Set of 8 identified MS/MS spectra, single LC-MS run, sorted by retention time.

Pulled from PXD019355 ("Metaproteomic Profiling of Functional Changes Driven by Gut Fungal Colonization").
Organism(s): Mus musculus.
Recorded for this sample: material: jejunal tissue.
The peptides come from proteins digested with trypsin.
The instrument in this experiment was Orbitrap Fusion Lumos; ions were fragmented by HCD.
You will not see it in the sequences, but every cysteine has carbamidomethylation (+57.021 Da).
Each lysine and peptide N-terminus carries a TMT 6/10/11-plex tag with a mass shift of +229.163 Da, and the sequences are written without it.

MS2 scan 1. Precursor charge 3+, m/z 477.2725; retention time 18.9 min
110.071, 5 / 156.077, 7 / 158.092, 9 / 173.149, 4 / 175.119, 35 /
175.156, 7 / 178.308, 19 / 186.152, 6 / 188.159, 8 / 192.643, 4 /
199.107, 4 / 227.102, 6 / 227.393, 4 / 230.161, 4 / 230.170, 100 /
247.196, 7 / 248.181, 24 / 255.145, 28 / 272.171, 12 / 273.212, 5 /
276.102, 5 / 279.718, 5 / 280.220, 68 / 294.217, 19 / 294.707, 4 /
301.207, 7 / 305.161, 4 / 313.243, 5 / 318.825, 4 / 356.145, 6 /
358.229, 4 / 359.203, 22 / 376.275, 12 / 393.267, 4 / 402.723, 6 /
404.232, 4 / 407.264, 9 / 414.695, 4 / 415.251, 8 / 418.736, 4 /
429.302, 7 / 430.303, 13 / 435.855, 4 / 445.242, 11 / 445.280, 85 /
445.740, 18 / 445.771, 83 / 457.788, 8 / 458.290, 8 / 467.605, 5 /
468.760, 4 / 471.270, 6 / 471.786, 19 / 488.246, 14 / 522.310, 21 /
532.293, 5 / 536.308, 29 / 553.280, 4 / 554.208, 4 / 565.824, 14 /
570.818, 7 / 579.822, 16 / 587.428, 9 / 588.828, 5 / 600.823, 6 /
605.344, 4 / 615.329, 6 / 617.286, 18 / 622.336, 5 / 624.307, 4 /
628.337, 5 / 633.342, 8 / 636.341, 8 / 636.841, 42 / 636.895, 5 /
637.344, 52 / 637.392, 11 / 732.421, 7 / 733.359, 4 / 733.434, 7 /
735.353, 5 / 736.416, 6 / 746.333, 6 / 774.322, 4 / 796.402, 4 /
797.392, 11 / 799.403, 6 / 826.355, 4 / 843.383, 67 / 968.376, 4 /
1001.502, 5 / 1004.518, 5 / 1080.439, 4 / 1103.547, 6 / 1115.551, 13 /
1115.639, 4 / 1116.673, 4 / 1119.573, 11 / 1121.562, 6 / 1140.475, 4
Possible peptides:
#1 KPEEESPR (0.99)
Elemental formula: C56[13C]8H106N14[15N]2O20; Error: -1.5 ppm; Bonds covered: 7 of 7; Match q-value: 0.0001; Protein match: Nuclear autoantigenic sperm protein (Nasp, Q99MD9)
Annotated peaks: 175.119 (y1), 272.171 (y2), 359.203 (y3), 488.246 (y4), 617.286 (y5), 746.333 (y6), 843.383 (y7), 587.428 (b1), 294.217 (b1++), 407.264 (b3++), 471.786 (b4++), 536.308 (b5++), 579.822 (b6++), 158.092 (y1-NH3), 255.145 (y2-NH3), 826.355 (y7-NH3), 570.818 (b6-H2O++), 471.270 (precursor-H2O+++), 356.145 (internal PEE), 230.170 (intact tag)

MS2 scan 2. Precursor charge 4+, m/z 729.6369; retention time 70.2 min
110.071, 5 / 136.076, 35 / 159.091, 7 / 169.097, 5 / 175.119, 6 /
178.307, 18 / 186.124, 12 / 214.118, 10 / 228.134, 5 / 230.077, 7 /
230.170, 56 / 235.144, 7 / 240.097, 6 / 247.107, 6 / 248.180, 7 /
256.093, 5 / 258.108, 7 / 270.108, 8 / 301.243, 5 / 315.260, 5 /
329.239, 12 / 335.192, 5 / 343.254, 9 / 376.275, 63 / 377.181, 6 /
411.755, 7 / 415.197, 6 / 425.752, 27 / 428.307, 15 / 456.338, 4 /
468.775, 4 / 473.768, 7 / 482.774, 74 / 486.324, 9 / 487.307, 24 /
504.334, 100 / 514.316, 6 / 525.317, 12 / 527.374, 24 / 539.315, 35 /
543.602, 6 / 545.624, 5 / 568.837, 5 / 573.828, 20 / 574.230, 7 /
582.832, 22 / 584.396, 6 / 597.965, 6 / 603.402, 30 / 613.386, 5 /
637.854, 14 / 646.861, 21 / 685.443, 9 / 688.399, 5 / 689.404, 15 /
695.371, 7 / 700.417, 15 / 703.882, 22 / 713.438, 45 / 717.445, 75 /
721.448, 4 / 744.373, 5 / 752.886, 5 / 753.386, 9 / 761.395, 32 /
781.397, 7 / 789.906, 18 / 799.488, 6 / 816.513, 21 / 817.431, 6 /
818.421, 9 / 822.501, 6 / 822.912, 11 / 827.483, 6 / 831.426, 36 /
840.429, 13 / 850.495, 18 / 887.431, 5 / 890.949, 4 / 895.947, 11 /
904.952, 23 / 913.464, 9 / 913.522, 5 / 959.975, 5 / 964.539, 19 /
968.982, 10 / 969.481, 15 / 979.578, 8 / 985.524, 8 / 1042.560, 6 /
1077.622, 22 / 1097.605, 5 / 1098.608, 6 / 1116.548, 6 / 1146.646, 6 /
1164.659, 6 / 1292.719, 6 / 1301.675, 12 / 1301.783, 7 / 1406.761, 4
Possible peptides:
#1 VVVGEHNLSQNDGTEQYVNVQK (0.99)
Elemental formula: C120[13C]8H205N33[15N]2O42; Error: -0.2 ppm; Bonds covered: 21 of 21; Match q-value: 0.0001; Protein match: Chymotrypsin-like elastase family member 1 (Cela1, Q91X79)
Annotated peaks: 376.275 (y1), 504.334 (y2), 603.402 (y3), 717.445 (y4), 816.513 (y5), 979.578 (y6), 329.239 (b1), 428.307 (b2), 527.374 (b3), 584.396 (b4), 713.438 (b5), 850.495 (b6), 425.752 (b6++), 964.539 (b7), 482.774 (b7++), 1077.622 (b8), 539.315 (b8++), 1164.659 (b9), 582.832 (b9++), 1292.719 (b10), 646.861 (b10++), 1406.761 (b11), 703.882 (b11++), 761.395 (b12++), 789.906 (b13++), 840.429 (b14++), 904.952 (b15++), 968.982 (b16++), 486.324 (y2-H2O), 487.307 (y2-NH3), 700.417 (y4-NH3), 799.488 (y5-NH3), 473.768 (b7-H2O++), 1146.646 (b9-H2O), 573.828 (b9-H2O++), 637.854 (b10-H2O++), 695.371 (b11-NH3++), 752.886 (b12-NH3++), 781.397 (b13-NH3++), 831.426 (b14-H2O++), 895.947 (b15-H2O++), 959.975 (b16-H2O++), 301.243 (a1), 685.443 (a5), 822.501 (a6), 186.124 (internal VN-CO), 214.118 (internal VN), 228.134 (internal NL), 230.077 (internal ND), 240.097 (internal EQ-H2O), 258.108 (internal EQ), 377.181 (internal YVN), 110.071 (immonium H), 136.076 (immonium Y), 230.170 (intact tag), 753.386 (b12-NH3++ 13C), 969.481 (b16++ 13C)

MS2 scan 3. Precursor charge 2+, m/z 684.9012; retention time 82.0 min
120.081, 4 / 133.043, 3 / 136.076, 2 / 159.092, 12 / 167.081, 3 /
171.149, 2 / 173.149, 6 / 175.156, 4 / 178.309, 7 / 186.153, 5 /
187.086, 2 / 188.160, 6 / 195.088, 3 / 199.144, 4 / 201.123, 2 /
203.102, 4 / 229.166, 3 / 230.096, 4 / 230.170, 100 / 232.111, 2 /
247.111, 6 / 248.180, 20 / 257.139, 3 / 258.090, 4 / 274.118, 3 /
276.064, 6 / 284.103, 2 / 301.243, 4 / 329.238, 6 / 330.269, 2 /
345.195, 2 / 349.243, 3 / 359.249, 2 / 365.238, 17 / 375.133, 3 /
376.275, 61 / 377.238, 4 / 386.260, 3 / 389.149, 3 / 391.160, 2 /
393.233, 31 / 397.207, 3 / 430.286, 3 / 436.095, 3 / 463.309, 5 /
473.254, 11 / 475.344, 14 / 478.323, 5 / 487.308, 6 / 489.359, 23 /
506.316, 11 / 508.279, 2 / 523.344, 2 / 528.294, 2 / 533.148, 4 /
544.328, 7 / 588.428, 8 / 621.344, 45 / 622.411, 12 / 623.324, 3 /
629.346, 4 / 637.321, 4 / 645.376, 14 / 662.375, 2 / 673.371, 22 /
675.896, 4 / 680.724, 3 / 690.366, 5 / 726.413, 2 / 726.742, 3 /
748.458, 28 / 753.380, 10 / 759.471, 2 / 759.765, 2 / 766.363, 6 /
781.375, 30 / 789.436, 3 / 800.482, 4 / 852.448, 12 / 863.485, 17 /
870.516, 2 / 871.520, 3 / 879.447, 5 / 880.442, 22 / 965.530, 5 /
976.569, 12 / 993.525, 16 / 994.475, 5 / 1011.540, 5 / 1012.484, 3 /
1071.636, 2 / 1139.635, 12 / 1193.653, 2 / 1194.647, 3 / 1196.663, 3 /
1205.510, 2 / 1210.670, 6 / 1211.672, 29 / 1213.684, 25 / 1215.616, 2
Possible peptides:
#1 YLDCVIK (0.99)
Elemental formula: C57[13C]8H107N11[15N]2O16S; Error: -0.7 ppm; Bonds covered: 6 of 6; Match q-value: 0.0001
Annotated peaks: 376.275 (y1), 489.359 (y2), 588.428 (y3), 748.458 (y4), 863.485 (y5), 976.569 (y6), 393.233 (b1), 506.316 (b2), 621.344 (b3), 781.375 (b4), 880.442 (b5), 993.525 (b6), 359.249 (y1-NH3), 365.238 (a1), 478.323 (a2), 753.380 (a4), 852.448 (a5), 965.530 (a6), 675.896 (precursor-H2O++), 375.133 (internal DCV), 389.149 (internal LDC), 133.043 (immonium C(cam)), 136.076 (immonium Y), 230.170 (intact tag)

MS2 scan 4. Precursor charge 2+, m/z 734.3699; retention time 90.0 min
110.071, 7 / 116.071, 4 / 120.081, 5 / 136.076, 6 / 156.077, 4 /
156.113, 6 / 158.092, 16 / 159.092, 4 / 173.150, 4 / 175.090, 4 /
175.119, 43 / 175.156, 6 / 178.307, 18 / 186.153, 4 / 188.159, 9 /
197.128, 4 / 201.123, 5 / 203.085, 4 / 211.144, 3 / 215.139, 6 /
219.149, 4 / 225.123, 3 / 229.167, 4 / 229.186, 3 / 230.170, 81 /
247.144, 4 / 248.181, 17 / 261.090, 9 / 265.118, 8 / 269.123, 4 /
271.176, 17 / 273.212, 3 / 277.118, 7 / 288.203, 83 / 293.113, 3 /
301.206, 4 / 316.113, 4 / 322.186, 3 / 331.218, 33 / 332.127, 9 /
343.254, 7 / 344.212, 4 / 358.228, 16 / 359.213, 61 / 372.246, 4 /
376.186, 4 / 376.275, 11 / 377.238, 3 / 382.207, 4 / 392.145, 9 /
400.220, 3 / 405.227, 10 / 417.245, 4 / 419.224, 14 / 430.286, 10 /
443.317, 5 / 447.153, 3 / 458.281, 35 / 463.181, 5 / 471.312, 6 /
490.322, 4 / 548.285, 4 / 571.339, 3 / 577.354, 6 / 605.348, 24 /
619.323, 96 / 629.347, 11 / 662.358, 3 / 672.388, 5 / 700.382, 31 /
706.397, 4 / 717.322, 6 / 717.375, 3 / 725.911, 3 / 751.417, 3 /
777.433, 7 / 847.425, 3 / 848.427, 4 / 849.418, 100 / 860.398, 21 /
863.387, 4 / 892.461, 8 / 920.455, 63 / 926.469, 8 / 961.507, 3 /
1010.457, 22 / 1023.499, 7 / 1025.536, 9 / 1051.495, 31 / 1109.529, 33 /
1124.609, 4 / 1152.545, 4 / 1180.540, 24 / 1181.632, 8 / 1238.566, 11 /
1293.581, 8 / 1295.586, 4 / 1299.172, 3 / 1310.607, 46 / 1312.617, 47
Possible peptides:
#1 EVFEDAMEIR (0.99)
Elemental formula: C61[13C]4H103N14[15N]O21S; Error: -1.8 ppm; Bonds covered: 8 of 9; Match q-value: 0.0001; Protein match: Nucleolin (Ncl, P09405)
Annotated peaks: 175.119 (y1), 288.203 (y2), 417.245 (y3), 548.285 (y4), 619.323 (y5), 863.387 (y7), 1010.457 (y8), 1109.529 (y9), 359.213 (b1), 458.281 (b2), 605.348 (b3), 849.418 (b5), 920.455 (b6), 1051.495 (b7), 1180.540 (b8), 158.092 (y1-NH3), 271.176 (y2-NH3), 400.220 (y3-NH3), 717.322 (y6-NH3), 331.218 (a1), 430.286 (a2), 577.354 (a3), 892.461 (a6), 1023.499 (a7), 1152.545 (a8), 175.090 (internal AM-CO), 203.085 (internal AM), 219.149 (internal VF-CO), 247.144 (internal VF), 261.090 (internal ME), 277.118 (internal FE), 316.113 (internal EDA), 332.127 (internal AME), 376.186 (internal VFE), 392.145 (internal FED), 447.153 (internal EDAM), 463.181 (internal FEDA), 120.081 (immonium F), 230.170 (intact tag)

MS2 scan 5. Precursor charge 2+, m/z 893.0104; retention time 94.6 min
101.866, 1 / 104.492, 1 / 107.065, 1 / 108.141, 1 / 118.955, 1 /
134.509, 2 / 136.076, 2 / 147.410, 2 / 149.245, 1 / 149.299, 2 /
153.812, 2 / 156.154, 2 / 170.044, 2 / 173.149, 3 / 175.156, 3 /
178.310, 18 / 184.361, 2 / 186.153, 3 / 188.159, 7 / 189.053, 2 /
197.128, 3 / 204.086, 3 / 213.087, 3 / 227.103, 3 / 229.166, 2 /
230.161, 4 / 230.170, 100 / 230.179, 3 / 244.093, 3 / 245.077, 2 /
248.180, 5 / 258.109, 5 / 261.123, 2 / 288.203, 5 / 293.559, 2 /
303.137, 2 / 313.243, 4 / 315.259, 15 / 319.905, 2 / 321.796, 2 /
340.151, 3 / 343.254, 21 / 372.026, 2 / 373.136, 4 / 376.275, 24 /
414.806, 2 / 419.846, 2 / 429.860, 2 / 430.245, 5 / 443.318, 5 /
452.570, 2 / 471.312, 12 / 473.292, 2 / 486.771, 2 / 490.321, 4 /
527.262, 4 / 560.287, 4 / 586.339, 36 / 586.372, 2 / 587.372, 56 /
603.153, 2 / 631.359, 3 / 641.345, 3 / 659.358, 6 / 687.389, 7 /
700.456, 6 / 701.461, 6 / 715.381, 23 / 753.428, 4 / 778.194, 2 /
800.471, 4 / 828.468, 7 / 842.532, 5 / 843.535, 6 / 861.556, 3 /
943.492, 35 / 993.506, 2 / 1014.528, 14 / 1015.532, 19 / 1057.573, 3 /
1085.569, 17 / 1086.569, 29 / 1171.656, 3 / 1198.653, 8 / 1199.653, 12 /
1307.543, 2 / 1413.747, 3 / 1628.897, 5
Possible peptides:
#1 LQDEIDAALPNK (0.99)
Elemental formula: C73[13C]8H135N17[15N]2O25; Error: -1.3 ppm; Bonds covered: 11 of 11; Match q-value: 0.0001; Protein match: Cytochrome P450 3A13 (Cyp3a13, Q64464)
Annotated peaks: 376.275 (y1), 490.321 (y2), 587.372 (y3), 700.456 (y4), 842.532 (y6), 343.254 (b1), 471.312 (b2), 586.339 (b3), 715.381 (b4), 828.468 (b5), 943.492 (b6), 1014.528 (b7), 1085.569 (b8), 1198.653 (b9), 473.292 (y2-NH3), 315.259 (a1), 443.318 (a2), 687.389 (a4), 800.471 (a5), 1057.573 (a8), 244.093 (internal QD), 245.077 (internal DE), 258.109 (internal DAA), 373.136 (internal QDE), 230.170 (intact tag)

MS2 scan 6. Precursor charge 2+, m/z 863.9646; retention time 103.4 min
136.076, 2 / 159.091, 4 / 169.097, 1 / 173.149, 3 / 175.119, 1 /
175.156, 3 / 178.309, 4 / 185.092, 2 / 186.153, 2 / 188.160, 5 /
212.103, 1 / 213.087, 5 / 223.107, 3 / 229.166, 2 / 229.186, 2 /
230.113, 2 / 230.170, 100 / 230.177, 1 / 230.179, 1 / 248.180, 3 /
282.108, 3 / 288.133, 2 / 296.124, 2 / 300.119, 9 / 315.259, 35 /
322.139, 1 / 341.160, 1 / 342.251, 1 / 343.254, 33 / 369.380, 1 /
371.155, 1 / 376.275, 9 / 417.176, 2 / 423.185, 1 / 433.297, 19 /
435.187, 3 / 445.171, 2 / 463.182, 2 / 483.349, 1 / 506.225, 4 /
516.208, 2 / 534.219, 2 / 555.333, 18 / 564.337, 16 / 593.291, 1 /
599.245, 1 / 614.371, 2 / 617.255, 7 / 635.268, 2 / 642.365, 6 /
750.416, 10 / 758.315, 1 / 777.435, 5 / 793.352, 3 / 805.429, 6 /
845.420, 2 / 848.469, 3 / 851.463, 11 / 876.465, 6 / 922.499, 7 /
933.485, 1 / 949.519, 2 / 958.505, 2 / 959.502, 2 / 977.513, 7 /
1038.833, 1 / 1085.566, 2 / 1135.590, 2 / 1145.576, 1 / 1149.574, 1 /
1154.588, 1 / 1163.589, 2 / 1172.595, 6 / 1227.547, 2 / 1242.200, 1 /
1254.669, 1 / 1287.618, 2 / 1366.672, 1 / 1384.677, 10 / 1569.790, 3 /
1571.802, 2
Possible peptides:
#1 LPDSYATWMGK (0.99)
Elemental formula: C74[13C]8H125N15[15N]2O21S; Error: -1.1 ppm; Bonds covered: 10 of 10; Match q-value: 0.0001; Protein match: Xaa-Pro dipeptidase (Pepd, Q11136)
Annotated peaks: 376.275 (y1), 433.297 (y2), 564.337 (y3), 750.416 (y4), 851.463 (y5), 922.499 (y6), 1085.566 (y7), 1172.595 (y8), 1287.618 (y9), 1384.677 (y10), 343.254 (b1), 555.333 (b3), 642.365 (b4), 805.429 (b5), 876.465 (b6), 977.513 (b7), 1163.589 (b8), 1154.588 (y8-H2O), 1366.672 (y10-H2O), 959.502 (b7-H2O), 1145.576 (b8-H2O), 315.259 (a1), 614.371 (a4), 777.435 (a5), 848.469 (a6), 949.519 (a7), 1135.590 (a8), 185.092 (internal PD-CO), 213.087 (internal PD), 282.108 (internal PDS-H2O), 288.133 (internal TW), 300.119 (internal PDS), 322.139 (internal SYA), 423.185 (internal SYAT), 463.182 (internal PDSY), 534.219 (internal PDSYA), 635.268 (internal PDSYAT), 136.076 (immonium Y), 159.091 (immonium W), 230.170 (intact tag)

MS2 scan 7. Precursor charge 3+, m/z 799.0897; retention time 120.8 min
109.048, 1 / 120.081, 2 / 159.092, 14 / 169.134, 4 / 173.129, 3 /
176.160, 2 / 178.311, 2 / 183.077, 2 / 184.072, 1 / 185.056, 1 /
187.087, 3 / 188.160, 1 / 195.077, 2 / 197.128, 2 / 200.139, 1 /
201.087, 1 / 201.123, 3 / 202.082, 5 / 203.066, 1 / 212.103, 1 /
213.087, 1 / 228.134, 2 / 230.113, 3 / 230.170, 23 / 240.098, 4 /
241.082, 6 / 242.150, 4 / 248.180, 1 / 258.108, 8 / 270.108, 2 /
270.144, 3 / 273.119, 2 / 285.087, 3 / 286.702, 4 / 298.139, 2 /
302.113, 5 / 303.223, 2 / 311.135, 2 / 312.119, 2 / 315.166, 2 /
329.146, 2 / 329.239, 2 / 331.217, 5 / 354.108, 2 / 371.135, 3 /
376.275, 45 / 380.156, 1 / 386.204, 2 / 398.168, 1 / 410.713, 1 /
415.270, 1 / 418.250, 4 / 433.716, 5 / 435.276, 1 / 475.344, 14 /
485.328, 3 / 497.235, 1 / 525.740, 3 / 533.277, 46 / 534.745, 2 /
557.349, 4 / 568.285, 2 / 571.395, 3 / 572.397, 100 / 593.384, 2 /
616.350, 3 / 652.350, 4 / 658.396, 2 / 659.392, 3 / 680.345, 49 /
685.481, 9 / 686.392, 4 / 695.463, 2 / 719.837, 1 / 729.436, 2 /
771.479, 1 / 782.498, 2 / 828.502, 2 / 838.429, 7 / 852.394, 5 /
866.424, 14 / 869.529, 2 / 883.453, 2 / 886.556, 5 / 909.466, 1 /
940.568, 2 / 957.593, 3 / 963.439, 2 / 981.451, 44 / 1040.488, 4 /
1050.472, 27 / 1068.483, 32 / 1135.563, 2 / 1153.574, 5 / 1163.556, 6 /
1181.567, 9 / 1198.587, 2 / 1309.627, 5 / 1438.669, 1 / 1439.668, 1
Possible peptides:
#1 TSDFWDSLQEASNLPVK (0.99)
Elemental formula: C102[13C]8H169N23[15N]2O34; Error: -0.0 ppm; Bonds covered: 15 of 16; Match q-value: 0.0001; Protein match: Glutamyl aminopeptidase (Enpep, P16406)
Annotated peaks: 376.275 (y1), 475.344 (y2), 572.397 (y3), 286.702 (y3++), 685.481 (y4), 886.556 (y6), 957.593 (y7), 331.217 (b1), 418.250 (b2), 533.277 (b3), 680.345 (b4), 866.424 (b5), 981.451 (b6), 1068.483 (b7), 1181.567 (b8), 1309.627 (b9), 1438.669 (b10), 782.498 (y5-NH3), 869.529 (y6-NH3), 940.568 (y7-NH3), 963.439 (b6-H2O), 1050.472 (b7-H2O), 1163.556 (b8-H2O), 303.223 (a1), 652.350 (a4), 838.429 (a5), 1040.488 (a7), 1153.574 (a8), 169.134 (internal PV-CO), 173.129 (internal SL-CO), 183.077 (internal EA-H2O), 184.072 (internal SN-H2O), 185.056 (internal SD-H2O), 197.128 (internal PV), 200.139 (internal NL-CO), 201.087 (internal EA), 201.123 (internal SL), 202.082 (internal SN), 203.066 (internal SD), 228.134 (internal NL), 230.113 (internal QE-CO), 240.098 (internal QE-H2O), 242.150 (internal LQ), 258.108 (internal QE), 273.119 (internal ASN), 302.113 (internal WD), 311.135 (internal QEA-H2O), 315.166 (internal SNL), 329.146 (internal QEA), 386.204 (internal ASNL), 120.081 (immonium F), 159.092 (immonium W), 230.170 (intact tag), 1439.668 (b10 13C)

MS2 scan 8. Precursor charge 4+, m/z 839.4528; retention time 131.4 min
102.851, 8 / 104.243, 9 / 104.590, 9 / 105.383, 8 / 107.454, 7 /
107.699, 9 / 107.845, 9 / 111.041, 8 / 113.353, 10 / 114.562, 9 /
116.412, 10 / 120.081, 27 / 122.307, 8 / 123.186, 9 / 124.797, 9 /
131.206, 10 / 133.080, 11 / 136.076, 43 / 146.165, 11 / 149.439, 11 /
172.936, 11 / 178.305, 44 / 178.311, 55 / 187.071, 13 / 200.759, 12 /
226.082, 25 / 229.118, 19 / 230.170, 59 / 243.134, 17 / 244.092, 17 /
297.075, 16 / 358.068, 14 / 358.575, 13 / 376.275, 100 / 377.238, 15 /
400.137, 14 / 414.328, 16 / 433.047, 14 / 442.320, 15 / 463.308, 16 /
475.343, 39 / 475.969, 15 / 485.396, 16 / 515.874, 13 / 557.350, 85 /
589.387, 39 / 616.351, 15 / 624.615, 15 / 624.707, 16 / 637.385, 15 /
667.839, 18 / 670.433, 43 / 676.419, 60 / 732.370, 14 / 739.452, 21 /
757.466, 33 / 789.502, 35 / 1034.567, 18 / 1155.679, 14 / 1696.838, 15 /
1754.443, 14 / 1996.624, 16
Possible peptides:
#1 LVDISYGGENGFNQAIELSTEVLSNVK (0.90)
Elemental formula: C143[13C]8H242N34[15N]2O49; Error: +1.8 ppm; Bonds covered: 10 of 26; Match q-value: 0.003; Protein match: Eukaryotic peptide chain release factor subunit 1 (Etf1, Q8BWY3)
Annotated peaks: 376.275 (y1), 475.343 (y2), 589.387 (y3), 676.419 (y4), 789.502 (y5), 442.320 (b2), 557.350 (b3), 670.433 (b4), 757.466 (b5), 1034.567 (b8), 739.452 (b5-H2O), 414.328 (a2), 187.071 (internal GE), 226.082 (internal EN-H2O), 229.118 (internal DI), 243.134 (internal IE), 244.092 (internal EN), 120.081 (immonium F), 136.076 (immonium Y), 230.170 (intact tag)